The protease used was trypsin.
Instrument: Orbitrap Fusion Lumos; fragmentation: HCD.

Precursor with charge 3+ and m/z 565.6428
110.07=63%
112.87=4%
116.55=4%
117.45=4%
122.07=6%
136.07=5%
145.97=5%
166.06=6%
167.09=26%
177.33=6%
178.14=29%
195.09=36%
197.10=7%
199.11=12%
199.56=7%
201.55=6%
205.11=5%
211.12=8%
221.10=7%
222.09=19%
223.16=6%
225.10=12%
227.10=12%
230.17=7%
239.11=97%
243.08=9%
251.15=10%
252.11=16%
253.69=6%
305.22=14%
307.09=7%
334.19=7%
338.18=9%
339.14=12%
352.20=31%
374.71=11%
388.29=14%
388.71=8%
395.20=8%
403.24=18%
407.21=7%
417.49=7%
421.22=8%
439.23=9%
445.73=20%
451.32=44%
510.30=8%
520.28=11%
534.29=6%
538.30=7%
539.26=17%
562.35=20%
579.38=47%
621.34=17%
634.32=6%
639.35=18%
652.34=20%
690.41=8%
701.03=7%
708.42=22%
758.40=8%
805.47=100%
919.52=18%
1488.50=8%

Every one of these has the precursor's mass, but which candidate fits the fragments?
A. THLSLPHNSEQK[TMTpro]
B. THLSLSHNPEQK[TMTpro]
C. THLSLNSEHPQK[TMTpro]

Answer: B

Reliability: 99%
Ions assigned: 110.07 H immonium | 197.10 int(SH-CO) | 199.11 int(PE-CO) | 211.12 a2 | 221.10 b2-H2O | 223.16 int(HL-CO) | 225.10 int(SH) | 227.10 int(PE) | 239.11 b2 | 251.15 int(HL) | 252.11 int(HN) | 305.22 cleaved tag | 334.19 b3-H2O | 338.18 int(HLS) | 339.14 int(SHN) | 352.20 b3 | 388.71 b7++ | 403.24 y4++ | 421.22 b4-H2O | 439.23 b4 | 445.73 b8++ | 451.32 y1 | 520.28 y6-NH3++ | 562.35 y2-NH3 | 579.38 y2 | 621.34 b6-H2O | 639.35 b6 | 690.41 y3-H2O | 708.42 y3 | 758.40 b7-H2O | 805.47 y4 | 919.52 y5